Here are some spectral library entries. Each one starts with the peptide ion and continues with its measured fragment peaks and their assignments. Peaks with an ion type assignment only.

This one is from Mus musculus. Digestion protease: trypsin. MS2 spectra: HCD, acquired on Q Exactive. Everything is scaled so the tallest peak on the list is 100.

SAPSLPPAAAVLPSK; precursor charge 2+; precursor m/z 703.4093
129.103/7% <y1-18>
147.113/7% <y1>
157.098/4% <int PS-28>
167.081/25% <int PS-18>
173.128/9% <int SL-28>
185.092/21% <int PS>
185.165/11% <int VL-28>
201.124/3% <int SL>
213.160/10% <int VL>
266.150/3% <int PPA>
280.166/29% <int PSL-18>
298.177/8% <int PSL>
325.151/14% <b4-18>
331.199/15% <y3>
343.161/4% <b4>
408.224/4% <int PPAAA>
410.240/9% <int PAAAV>
438.234/16% <b5-18>
444.283/4% <y4>
456.245/3% <b5>
475.787/47% <y10^2>
507.290/13% <int PPAAAV>
624.369/10% <y13^2>
853.522/15% <y9>
950.566/100% <y10>
Confidence: 0.99

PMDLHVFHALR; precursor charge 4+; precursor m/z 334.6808
104.053/34% <immonium M>
110.072/100% <immonium H>
120.081/12% <immonium F>
175.119/11% <y1>
248.653/10% <y4^2>
251.151/8% <int LH>
288.203/15% <y2>
293.836/10% <y7^3>
344.127/28% <b3>
359.239/38% <y3>
371.721/9% <y6^2>
440.251/11% <y7^2>
643.366/30% <y5>
742.433/15% <y6>
Confidence: 0.99